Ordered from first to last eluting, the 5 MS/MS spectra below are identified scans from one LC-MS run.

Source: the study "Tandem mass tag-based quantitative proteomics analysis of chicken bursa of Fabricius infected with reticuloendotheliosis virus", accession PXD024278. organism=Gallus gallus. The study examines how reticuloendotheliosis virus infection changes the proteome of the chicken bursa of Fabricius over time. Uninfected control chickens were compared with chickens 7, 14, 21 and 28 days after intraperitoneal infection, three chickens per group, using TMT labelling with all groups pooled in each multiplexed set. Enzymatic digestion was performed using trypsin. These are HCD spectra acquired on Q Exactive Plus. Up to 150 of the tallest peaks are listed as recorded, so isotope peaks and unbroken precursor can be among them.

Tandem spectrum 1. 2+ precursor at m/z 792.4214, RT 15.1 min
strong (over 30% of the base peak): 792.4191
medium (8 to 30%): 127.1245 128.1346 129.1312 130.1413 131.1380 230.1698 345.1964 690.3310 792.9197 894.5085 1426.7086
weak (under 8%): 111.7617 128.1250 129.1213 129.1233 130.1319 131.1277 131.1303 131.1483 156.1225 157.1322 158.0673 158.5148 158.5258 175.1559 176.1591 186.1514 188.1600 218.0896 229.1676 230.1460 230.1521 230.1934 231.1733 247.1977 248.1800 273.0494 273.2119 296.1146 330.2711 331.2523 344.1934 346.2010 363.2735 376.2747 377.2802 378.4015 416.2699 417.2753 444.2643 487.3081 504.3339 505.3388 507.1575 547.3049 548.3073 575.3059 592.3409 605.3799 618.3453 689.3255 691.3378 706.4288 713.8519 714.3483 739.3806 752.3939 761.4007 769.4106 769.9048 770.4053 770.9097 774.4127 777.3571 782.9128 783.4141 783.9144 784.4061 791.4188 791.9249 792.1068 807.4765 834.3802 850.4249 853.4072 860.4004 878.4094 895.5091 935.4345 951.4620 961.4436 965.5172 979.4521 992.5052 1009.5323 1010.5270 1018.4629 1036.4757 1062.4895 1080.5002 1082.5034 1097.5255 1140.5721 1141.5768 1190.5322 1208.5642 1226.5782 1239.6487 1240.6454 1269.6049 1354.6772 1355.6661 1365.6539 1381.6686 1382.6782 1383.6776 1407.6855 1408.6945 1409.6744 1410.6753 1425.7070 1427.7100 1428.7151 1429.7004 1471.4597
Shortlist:
  [+229.1629]-DVMDSTTTQK[+229.1629] [very high]
Mods: a TMT 6/10/11-plex tag on the N-terminus and a TMT 6/10/11-plex tag on K10
Bond coverage: 9 of 9
Interpreted peaks:
127.1245  tag reporter
128.1250  tag reporter
128.1346  tag reporter
129.1312  tag reporter
130.1319  tag reporter
130.1413  tag reporter
131.1303  tag reporter
131.1380  tag reporter
131.1483  tag reporter
230.1698  tag ion
231.1733  tag ion 13C
345.1964  b1
346.2010  b1 13C
376.2747  y1
377.2802  y1 13C
416.2699  a2
417.2753  a2 13C
444.2643  b2
487.3081  y2-NH3
504.3339  y2
505.3388  y2 13C
547.3049  a3
548.3073  a3 13C
575.3059  b3
605.3799  y3
690.3310  b4
691.3378  b4 13C
706.4288  y4
777.3571  b5
783.4141  p-H2O++
783.9144  p-H2O++ 13C
792.4191  p++
792.9197  p++ 13C
807.4765  y5
860.4004  b6-H2O
878.4094  b6
894.5085  y6
895.5091  y6 13C
951.4620  a7
961.4436  b7-H2O
979.4521  b7
992.5052  y7-NH3
1009.5323  y7
1010.5270  y7 13C
1062.4895  b8-H2O
1080.5002  b8
1140.5721  y8
1141.5768  y8 13C
1208.5642  b9
1239.6487  y9
1240.6454  y9 13C

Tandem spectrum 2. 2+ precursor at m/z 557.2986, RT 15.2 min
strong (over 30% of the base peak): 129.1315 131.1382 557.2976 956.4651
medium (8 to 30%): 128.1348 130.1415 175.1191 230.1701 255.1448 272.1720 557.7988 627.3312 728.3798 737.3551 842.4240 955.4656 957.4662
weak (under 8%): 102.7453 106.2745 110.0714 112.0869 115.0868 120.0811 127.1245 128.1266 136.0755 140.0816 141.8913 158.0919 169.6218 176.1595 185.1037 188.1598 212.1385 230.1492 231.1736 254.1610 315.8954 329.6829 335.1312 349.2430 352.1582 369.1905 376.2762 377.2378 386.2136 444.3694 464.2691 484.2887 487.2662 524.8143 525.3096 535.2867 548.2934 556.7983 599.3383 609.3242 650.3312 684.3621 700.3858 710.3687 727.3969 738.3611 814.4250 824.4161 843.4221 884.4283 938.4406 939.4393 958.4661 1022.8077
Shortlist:
  [+229.1629]-FSYTNPR [very high]
Mods: a TMT 6/10/11-plex tag on the N-terminus
Bond coverage: 6 of 6
Interpreted peaks:
112.0869  immonium R-NH3
120.0811  immonium F
127.1245  tag reporter
128.1266  tag reporter
128.1348  tag reporter
129.1315  tag reporter
130.1415  tag reporter
131.1382  tag reporter
136.0755  immonium Y
158.0919  y1-NH3
175.1191  y1
230.1701  tag ion
231.1736  tag ion 13C
254.1610  y2-H2O
255.1448  y2-NH3
272.1720  y2
349.2430  a1
369.1905  y3-NH3
377.2378  b1
386.2136  y3
464.2691  b2
487.2662  y4
548.2934  p-H2O++
557.2976  p++
557.7988  p++ 13C
599.3383  a3
609.3242  b3-H2O
627.3312  b3
700.3858  a4
710.3687  b4-H2O
728.3798  b4
737.3551  y6
738.3611  y6 13C
814.4250  a5
824.4161  b5-H2O
842.4240  b5
843.4221  b5 13C

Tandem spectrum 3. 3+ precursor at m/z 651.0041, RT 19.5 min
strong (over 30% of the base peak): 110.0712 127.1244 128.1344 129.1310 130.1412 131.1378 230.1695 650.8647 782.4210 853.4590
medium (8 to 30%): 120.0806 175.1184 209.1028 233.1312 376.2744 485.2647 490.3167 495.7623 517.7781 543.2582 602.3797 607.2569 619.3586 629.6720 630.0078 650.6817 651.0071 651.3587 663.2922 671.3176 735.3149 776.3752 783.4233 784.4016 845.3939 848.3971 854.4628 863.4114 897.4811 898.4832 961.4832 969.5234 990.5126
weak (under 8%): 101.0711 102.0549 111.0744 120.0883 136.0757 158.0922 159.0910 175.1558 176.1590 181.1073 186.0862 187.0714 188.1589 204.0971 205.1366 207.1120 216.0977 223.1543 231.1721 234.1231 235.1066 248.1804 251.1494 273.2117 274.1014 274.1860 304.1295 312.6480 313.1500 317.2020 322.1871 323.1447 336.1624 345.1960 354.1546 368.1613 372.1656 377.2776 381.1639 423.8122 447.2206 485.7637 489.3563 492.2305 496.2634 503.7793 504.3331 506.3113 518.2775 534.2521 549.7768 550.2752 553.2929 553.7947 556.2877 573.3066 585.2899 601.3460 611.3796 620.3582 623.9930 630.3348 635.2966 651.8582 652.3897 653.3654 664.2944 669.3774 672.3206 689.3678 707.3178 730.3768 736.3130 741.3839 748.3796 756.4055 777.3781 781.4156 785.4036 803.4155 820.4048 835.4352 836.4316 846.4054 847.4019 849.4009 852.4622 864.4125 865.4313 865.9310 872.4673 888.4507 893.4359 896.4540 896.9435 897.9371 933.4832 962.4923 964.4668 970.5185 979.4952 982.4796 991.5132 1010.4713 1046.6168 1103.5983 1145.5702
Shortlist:
  [+229.1629]-DM[+15.9949]DQILHAYENK[+229.1629] [very high]
Mods: a TMT 6/10/11-plex tag on the N-terminus, oxidation on M2 and a TMT 6/10/11-plex tag on K12
Bond coverage: 11 of 11
Interpreted peaks:
101.0711  immonium Q
102.0549  immonium E
110.0712  immonium H
111.0744  immonium H 13C
127.1244  tag reporter
128.1344  tag reporter
129.1310  tag reporter
130.1412  tag reporter
131.1378  tag reporter
136.0757  immonium Y
181.1073  internal HA-CO
207.1120  internal AY-CO
209.1028  internal HA
223.1543  internal LH-CO
230.1695  tag ion
231.1721  tag ion 13C
235.1066  internal AY
251.1494  internal LH
317.2020  a1
322.1871  internal LHA
345.1960  b1
372.1656  internal HAY
376.2744  y1
377.2776  y1 13C
490.3167  y2
492.2305  b2
495.7623  y6++
496.2634  y6++ 13C
543.2582  b3-CH4SO
549.7768  b7++
550.2752  b7++ 13C
585.2899  b8++
601.3460  y3-H2O
607.2569  b3
619.3586  y3
620.3582  y3 13C
629.6720  p-CH4SO+++
630.0078  p-CH4SO+++ 13C
671.3176  b4-CH4SO
672.3206  b4-CH4SO 13C
707.3178  a4
735.3149  b4
736.3130  b4 13C
782.4210  y4
783.4233  y4 13C
784.4016  b5-CH4SO
785.4036  b5-CH4SO 13C
820.4048  a5
848.3971  b5
849.4009  b5 13C
853.4590  y5
854.4628  y5 13C
897.4811  b6-CH4SO
898.4832  b6-CH4SO 13C
933.4832  a6
961.4832  b6
962.4923  b6 13C
990.5126  y6
991.5132  y6 13C
1103.5983  y7

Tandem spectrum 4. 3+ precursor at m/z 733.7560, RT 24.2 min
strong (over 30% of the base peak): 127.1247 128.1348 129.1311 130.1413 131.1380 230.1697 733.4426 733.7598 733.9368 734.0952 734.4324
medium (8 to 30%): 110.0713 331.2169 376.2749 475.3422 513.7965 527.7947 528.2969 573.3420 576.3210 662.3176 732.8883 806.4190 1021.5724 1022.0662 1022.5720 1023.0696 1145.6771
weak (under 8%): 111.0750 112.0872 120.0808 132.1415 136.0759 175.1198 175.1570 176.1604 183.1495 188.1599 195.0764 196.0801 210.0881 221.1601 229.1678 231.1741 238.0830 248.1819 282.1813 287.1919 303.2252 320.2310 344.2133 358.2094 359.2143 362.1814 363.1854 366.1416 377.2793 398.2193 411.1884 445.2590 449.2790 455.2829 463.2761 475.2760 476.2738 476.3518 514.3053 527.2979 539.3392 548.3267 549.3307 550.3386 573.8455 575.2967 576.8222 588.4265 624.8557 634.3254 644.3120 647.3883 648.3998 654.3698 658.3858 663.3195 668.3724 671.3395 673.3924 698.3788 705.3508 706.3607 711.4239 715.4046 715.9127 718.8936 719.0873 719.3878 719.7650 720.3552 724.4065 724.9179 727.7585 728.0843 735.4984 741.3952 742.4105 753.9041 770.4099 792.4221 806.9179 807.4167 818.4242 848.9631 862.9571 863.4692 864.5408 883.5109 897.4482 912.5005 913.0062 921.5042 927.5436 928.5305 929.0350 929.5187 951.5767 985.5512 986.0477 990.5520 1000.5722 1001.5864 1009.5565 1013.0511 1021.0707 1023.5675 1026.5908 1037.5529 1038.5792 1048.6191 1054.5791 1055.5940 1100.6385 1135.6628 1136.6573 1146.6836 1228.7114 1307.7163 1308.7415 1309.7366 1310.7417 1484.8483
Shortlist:
  [+229.1629]-NTNRPLEPPSEFIVK[+229.1629] [very high]
Mods: a TMT 6/10/11-plex tag on the N-terminus and a TMT 6/10/11-plex tag on K15
Bond coverage: 12 of 14
Interpreted peaks:
112.0872  immonium R-NH3
120.0808  immonium F
127.1247  tag reporter
128.1348  tag reporter
129.1311  tag reporter
130.1413  tag reporter
131.1380  tag reporter
132.1415  tag reporter 13C
230.1697  tag ion
231.1741  tag ion 13C
344.2133  b1
358.2094  b4++
376.2749  y1
377.2793  y1 13C
398.2193  b5-NH3++
411.1884  internal EPPS
445.2590  b2
463.2761  b6++
475.3422  y2
527.7947  b7++
528.2969  b7++ 13C
573.3420  y8++
573.8455  y8++ 13C
576.3210  b8++
576.8222  b8++ 13C
588.4265  y3
624.8557  b9++
668.3724  b10++
671.3395  internal PPSEFI
698.3788  b4-NH3
715.4046  b4
727.7585  p-H2O+++
728.0843  p-NH3+++
733.7598  p+++
734.0952  p+++ 13C
734.4324  p+++ 13C2
735.4984  y4
806.4190  b12++
806.9179  b12++ 13C
807.4167  b12++ 13C2
862.9571  b13++
864.5408  y5
912.5005  b14++
913.0062  b14++ 13C
928.5305  y14++
929.0350  y14++ 13C
951.5767  y6
1026.5908  a7
1037.5529  b7-NH3
1048.6191  y7
1054.5791  b7
1145.6771  y8
1146.6836  y8 13C
1484.8483  y11

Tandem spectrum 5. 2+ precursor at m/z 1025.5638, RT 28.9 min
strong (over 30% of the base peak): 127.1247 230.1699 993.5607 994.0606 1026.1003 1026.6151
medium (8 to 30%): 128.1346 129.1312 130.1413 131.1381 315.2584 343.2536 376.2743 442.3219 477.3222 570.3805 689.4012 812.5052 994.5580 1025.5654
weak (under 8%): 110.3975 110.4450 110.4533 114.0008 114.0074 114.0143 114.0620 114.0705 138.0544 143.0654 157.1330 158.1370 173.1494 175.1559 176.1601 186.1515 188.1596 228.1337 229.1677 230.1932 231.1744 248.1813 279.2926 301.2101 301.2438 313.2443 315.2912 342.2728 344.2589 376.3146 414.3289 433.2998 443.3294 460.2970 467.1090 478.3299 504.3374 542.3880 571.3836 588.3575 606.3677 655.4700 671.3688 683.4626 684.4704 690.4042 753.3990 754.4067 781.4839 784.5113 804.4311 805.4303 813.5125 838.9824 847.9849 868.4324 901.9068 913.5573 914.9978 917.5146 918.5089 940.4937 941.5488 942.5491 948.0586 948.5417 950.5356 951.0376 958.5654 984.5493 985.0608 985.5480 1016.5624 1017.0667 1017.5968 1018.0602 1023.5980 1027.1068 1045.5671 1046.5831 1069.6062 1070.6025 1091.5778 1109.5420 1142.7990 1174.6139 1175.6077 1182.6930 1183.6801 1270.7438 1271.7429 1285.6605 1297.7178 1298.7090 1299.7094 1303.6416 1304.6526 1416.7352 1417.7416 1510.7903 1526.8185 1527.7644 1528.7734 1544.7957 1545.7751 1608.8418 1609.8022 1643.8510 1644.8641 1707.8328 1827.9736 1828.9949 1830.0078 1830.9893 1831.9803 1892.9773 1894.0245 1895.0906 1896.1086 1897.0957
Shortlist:
  [+229.1629]-IVQLEEQLDM[+15.9949]ETK[+229.1629] [very high]
Mods: a TMT 6/10/11-plex tag on the N-terminus, oxidation on M10 and a TMT 6/10/11-plex tag on K13
Bond coverage: 12 of 12
Interpreted peaks:
127.1247  tag reporter
128.1346  tag reporter
129.1312  tag reporter
130.1413  tag reporter
131.1381  tag reporter
230.1699  tag ion
231.1744  tag ion 13C
315.2584  a1
343.2536  b1
344.2589  b1 13C
376.2743  y1
414.3289  a2
442.3219  b2
443.3294  b2 13C
460.2970  y2-NH3
477.3222  y2
478.3299  y2 13C
542.3880  a3
570.3805  b3
571.3836  b3 13C
588.3575  y3-H2O
606.3677  y3
655.4700  a4
683.4626  b4
684.4704  b4 13C
689.4012  y4-CH4SO
690.4042  y4-CH4SO 13C
753.3990  y4
754.4067  y4 13C
784.5113  a5
804.4311  y5-CH4SO
805.4303  y5-CH4SO 13C
812.5052  b5
813.5125  b5 13C
868.4324  y5
913.5573  a6
917.5146  y6-CH4SO
941.5488  b6
942.5491  b6 13C
993.5607  p-CH4SO++
994.0606  p-CH4SO++ 13C
994.5580  p-CH4SO++ 13C2
1016.5624  p-H2O++
1017.0667  p-H2O++ 13C
1025.5654  p++
1045.5671  y7-CH4SO
1069.6062  b7
1070.6025  b7 13C
1174.6139  y8-CH4SO
1175.6077  y8-CH4SO 13C
1182.6930  b8
1297.7178  b9
1416.7352  y10-CH4SO
1417.7416  y10-CH4SO 13C
1544.7957  y11-CH4SO